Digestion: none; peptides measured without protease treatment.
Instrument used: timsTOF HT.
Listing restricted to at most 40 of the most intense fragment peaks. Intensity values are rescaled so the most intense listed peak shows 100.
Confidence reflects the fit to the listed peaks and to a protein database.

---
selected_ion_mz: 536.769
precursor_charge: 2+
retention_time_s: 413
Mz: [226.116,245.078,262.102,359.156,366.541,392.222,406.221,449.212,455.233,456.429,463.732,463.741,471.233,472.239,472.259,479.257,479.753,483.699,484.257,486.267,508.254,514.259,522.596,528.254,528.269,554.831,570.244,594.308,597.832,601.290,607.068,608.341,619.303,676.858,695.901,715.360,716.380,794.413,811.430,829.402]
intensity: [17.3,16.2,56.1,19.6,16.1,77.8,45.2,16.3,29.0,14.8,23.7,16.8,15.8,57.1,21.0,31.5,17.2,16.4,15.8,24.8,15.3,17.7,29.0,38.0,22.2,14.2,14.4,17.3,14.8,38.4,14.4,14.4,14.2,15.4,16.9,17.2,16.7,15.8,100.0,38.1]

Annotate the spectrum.
262.102: y2
472.239: y4
715.360: y6
829.402: y7
479.257: y8^2+
486.267: b4
601.290: b5
811.430: b7
406.221: b7^2+
245.078: y2-17
570.244: y5-17
226.116: b2-18
794.413: b7-17
528.254: p-17^2+

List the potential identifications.
DKNKDPLNE
Posterior probability: 0.99

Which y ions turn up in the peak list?
y2, y4, y6, y7 and y8.

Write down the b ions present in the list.
b4, b5 and b7.

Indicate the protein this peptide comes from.
Myosin-2 (Myh2, G3UW82), residues 598 to 606; it is shared, with other genes numbering 3.